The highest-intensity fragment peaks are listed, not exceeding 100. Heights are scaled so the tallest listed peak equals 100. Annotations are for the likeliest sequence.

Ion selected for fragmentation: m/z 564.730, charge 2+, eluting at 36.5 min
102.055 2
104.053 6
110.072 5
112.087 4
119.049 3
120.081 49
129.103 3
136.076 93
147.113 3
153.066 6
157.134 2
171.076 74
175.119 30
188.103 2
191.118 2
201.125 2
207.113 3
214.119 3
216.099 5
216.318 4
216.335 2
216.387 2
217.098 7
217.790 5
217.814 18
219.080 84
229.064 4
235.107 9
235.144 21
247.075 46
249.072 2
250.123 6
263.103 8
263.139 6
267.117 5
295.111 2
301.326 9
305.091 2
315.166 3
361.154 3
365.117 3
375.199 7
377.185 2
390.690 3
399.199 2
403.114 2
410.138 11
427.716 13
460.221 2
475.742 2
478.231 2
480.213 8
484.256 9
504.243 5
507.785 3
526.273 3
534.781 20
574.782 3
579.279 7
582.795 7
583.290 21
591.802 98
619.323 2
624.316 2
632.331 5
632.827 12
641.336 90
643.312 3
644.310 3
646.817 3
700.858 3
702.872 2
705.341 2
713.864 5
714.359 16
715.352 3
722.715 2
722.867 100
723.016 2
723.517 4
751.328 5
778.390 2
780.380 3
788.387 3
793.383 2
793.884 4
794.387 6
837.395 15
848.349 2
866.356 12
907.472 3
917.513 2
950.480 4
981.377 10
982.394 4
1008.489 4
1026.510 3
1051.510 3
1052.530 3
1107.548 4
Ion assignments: y1 at 147.113, y2 at 250.123, y4 at 480.213, y5 at 579.279, y7 at 751.328, y8 at 866.356, y9 at 981.377, b2 at 263.103, y1-H2O at 129.103, y3-H2O at 361.154, y8-H2O at 848.349, a2 at 235.107, immonium E at 102.055, immonium F at 120.081
Likeliest peptide: FDDGDVTECK (prob. 0.90)
Mods: none; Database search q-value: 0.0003

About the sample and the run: This one is from Mus musculus. Sample conditions: strain: C57BL/10J; extract: SDS lysate, MED FASP LysC and trypsin digest. Peptides were produced with trypsin as the protease. The mass spectrometer used was Q Exactive HF, with HCD as the fragmentation method.